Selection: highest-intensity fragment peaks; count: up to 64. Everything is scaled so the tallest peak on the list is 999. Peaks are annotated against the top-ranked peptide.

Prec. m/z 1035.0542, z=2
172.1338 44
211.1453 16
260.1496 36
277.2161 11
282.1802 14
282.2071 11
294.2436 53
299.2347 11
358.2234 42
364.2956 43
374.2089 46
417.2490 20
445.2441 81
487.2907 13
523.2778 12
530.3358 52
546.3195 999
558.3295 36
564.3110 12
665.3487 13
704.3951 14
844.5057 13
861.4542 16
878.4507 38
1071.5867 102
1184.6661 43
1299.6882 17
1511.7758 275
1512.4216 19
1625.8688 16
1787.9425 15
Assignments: 1511.7758 y13, 1071.5867 y9, 445.2441 b4, 530.3358 a5, 374.2089 internal-PIY, 1184.6661 y10, 558.3295 b5, 417.2490 y3, 1299.6882 y11, 861.4542 y7, 1787.9425 y15, 282.1802 b3, 487.2907 internal-PIYI, 564.3110 y4
Sequence: APIYIPDDIPIPAEFELR
Estimated confidence: high
Modified residues: none | Elemental formula: C98H149N21O28 | Calculated monoisotopic mass: 2068.0881 Da | Precursor mass error: +2.8 ppm | Share of listed intensity explained: 35% | Cleavages seen: 9 of 17 | Source protein: Histone-lysine N-methyltransferase MECOM (MECOM, Q03112) | Location: 66-83 | Taxon: Homo sapiens | Neutral mass: 2068.094 Da | Residues whose order the peaks leave open: A1-I3, P6-D7, P10-I11, P12-E14, E16-R18

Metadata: The sample under study is from Homo sapiens. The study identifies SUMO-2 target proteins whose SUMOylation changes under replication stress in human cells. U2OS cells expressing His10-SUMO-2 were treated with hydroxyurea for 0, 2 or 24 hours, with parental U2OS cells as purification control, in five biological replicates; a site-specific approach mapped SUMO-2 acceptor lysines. Experimental condition: strain: U2OS; treatment: hydroxyurea; time: 24 h; extract: His10-SUMO-2 conjugate purification (denaturing). The protein sample was treated with trypsin for digestion. Fragmentation mode: HCD.